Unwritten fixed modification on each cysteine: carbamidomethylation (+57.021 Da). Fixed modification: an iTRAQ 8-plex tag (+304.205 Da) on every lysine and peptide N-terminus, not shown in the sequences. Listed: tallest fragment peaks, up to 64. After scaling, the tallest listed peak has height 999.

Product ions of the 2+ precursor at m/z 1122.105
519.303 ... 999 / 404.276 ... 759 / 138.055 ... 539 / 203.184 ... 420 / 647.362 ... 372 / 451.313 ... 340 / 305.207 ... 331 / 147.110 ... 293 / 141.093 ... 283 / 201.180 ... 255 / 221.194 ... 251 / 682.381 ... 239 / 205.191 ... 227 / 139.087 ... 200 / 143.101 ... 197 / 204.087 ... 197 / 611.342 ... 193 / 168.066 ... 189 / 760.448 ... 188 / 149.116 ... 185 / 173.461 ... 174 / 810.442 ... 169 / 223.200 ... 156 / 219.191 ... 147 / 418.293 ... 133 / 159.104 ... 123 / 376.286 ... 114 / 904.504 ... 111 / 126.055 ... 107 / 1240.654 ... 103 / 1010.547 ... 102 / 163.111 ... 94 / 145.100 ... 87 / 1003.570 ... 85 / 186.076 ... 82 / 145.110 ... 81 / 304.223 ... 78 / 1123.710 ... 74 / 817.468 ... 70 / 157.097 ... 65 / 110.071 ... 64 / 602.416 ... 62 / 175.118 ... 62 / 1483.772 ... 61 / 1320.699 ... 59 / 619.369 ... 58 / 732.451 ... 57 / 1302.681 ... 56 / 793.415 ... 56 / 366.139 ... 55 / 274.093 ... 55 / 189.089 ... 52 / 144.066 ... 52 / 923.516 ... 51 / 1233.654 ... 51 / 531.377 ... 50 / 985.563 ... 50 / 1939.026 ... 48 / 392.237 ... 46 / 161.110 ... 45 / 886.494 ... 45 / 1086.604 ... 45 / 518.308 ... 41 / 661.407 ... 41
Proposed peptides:
1. VN(deam)QIGSVTESIQACK (50%)
2. VN(deam)QIGSVTESLQACK (50%)
Interpreted peaks (first sequence): 451.31 is y(1), 611.34 is y(2), 682.38 is y(3), 810.44 is y(4), 923.52 is y(5), 1010.55 is y(6), 1240.65 is y(8), 1483.77 is y(11), 404.28 is b(1), 519.30 is b(2), 647.36 is b(3), 760.45 is b(4), 817.47 is b(5), 904.50 is b(6), 1003.57 is b(7), 1233.65 is b(9), 1320.70 is b(10), 793.42 is y(4)-NH3, 886.49 is b(6)-H2O, 985.56 is b(7)-H2O, 1086.60 is b(8)-H2O, 1302.68 is b(10)-H2O, 376.29 is a(1), 619.37 is a(3), 732.45 is a(4)

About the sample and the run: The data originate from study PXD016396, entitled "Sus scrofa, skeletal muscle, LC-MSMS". This one is from Sus scrofa domesticus. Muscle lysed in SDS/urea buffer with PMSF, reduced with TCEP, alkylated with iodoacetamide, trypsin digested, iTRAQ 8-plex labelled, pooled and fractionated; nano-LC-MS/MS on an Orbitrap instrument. The sample: run type: fraction series; strain: Duroc x Landrace x Large White crossbred; material: longissimus dorsi skeletal muscle; multiplexed diets: control (1.31% lysine), lysine deficiency (0.83% lysine), lysine rescue, pooled reference; fraction: 14. Cleaved with trypsin. Acquired on Orbitrap Fusion with HCD.